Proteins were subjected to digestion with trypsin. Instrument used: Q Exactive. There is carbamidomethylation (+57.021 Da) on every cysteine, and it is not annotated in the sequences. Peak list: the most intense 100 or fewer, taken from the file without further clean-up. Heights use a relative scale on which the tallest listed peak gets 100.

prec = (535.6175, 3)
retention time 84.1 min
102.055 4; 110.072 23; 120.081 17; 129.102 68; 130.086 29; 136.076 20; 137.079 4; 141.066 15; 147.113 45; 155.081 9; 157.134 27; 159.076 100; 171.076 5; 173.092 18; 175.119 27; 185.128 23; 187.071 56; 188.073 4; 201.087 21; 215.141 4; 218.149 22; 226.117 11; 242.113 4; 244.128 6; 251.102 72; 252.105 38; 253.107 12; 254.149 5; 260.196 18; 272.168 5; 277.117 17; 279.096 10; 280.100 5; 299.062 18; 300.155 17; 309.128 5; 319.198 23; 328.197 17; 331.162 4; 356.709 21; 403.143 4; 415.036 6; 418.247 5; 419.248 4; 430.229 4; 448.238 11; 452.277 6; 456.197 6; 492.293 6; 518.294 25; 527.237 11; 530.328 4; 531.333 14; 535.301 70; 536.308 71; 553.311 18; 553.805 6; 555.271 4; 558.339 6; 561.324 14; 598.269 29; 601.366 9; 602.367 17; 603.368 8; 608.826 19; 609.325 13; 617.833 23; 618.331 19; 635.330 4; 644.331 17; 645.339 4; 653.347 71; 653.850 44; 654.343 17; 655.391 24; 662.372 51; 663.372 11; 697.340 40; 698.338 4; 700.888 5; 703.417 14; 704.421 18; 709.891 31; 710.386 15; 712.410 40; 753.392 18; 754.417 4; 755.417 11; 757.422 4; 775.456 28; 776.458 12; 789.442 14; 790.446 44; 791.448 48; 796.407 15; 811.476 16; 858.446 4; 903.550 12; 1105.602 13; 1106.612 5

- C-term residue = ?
  K (lysine).

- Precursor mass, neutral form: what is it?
  1603.831 Da, where the mass equals 3 times (m/z − 1.00728).

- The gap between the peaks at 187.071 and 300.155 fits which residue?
  A difference of 113.084 is observed; it matches leucine or isoleucine (L/I), residue mass 113.084.

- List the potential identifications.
  DALAESDKITLETAK, secure, 99%

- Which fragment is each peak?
  a2 at 159.076, y12++ at 653.347, y1-H2O at 129.102, b2 at 187.071, y6 at 662.372, y1 at 147.113, y12++ isotope at 653.850, y13++ at 709.891, y1-NH3 at 130.086, y7 at 775.456, y11++ at 617.833, y3 at 319.198, y2 at 218.149, y11-H2O++ at 608.826, y11++ isotope at 618.331, y10++ at 553.311, b3 at 300.155, y5 at 561.324, y10 at 1105.602, y11-H2O++ isotope at 609.325, y7 isotope at 776.458, y8 at 903.550, y6 isotope at 663.372, y4 at 448.238, y8++ at 452.277, y13-H2O++ at 700.888, y10 isotope at 1106.612, int(SDK) at 331.162, b2 isotope at 188.073, y4-H2O at 430.229, int(AESD) at 403.143, imm. E at 102.055

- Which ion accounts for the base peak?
  The peak at m/z 159.076 is a2: the first 2 residues (DA), charge 1+, minus CO.

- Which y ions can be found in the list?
  y1, y2, y3, y4, y5, y6, y7, y8, y10, y11, y12 and y13.

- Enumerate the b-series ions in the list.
  b2 and b3.